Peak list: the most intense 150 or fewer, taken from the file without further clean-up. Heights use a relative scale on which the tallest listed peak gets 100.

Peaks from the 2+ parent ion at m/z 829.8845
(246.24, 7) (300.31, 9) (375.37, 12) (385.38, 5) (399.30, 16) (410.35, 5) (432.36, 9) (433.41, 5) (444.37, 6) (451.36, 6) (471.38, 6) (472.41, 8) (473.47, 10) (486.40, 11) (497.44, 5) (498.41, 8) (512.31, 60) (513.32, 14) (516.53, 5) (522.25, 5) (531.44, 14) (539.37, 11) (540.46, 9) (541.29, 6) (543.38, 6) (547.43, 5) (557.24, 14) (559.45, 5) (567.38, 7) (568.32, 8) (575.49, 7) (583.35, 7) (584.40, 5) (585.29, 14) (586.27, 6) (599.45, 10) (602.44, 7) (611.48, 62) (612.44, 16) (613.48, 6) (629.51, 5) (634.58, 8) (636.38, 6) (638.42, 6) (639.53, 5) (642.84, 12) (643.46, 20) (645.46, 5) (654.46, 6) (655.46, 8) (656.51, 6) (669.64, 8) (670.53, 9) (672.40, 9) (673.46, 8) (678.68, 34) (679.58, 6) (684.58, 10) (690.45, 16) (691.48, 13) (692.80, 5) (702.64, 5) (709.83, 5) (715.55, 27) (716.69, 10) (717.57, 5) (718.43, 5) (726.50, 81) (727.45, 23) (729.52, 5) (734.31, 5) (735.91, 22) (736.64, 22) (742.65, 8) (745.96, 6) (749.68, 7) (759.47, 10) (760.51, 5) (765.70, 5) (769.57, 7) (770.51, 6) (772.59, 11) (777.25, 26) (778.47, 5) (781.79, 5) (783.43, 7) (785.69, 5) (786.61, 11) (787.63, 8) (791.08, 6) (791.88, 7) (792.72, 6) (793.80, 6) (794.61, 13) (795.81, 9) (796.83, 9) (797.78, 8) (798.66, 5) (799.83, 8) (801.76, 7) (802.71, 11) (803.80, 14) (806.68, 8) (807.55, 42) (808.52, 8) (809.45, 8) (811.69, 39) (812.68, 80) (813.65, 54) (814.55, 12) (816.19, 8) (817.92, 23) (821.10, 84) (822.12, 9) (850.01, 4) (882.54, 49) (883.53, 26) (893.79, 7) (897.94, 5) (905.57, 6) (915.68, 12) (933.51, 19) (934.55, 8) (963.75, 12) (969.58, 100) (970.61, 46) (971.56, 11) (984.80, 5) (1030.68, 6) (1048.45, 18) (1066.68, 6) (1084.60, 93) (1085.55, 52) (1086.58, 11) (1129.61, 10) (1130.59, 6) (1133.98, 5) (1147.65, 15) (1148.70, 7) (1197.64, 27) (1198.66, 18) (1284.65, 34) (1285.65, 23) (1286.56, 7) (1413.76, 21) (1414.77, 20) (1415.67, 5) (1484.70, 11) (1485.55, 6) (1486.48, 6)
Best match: STDASLDSGVDVHEAR
How sure: very high
Calculated mass: 1657.7544 Da | Error: +0.1 ppm | Share of listed intensity explained: 49% | Bond coverage: 12 of 15 | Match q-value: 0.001 | Organism: Mus musculus | Precursor neutral mass: 1657.754 Da | Stretches of unproven order: A4-S5, G9-V10, H13-E14
Fragment annotation:
m/z 246.24: y2
m/z 512.31: y4
m/z 611.48: y5
m/z 726.50: y6
m/z 882.54: y8
m/z 969.58: y9
m/z 1084.60: y10
m/z 1197.64: y11
m/z 599.45: y11²⁺
m/z 678.68: y13²⁺
m/z 735.91: y14²⁺
m/z 786.61: y15²⁺
m/z 575.49: b6
m/z 690.45: b7
m/z 933.51: b10
m/z 1048.45: b11
m/z 1147.65: b12
m/z 1413.76: b14
m/z 1484.70: b15
m/z 672.40: b7-H2O
m/z 759.47: b8-H2O
m/z 1129.61: b12-H2O
m/z 547.43: a6
m/z 375.37: y3 or b4
m/z 642.84: y12²⁺ or b13²⁺
m/z 1284.65: y12 or b13
m/z 821.10: precursor-H2O²⁺
m/z 513.32: y4 M+1
m/z 612.44: y5 M+1
m/z 727.45: y6 M+1
m/z 760.51: b8-H2O M+1
m/z 883.53: y8 M+1
m/z 934.55: b10 M+1
m/z 970.61: y9 M+1
m/z 1085.55: y10 M+1
m/z 1130.59: b12-H2O M+1
m/z 1148.70: b12 M+1
m/z 1198.66: y11 M+1
m/z 1414.77: b14 M+1
m/z 1485.55: b15 M+1

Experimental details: Species of origin: Mus musculus. Sample conditions: run type: fraction series; material: brain; extract: whole proteome, in-gel tryptic digest; fraction: 5. For digestion, trypsin was used. The spectra come from LTQ Orbitrap, and fragmentation was by CID. Expect fragment mass errors of up to 0.5 m/z.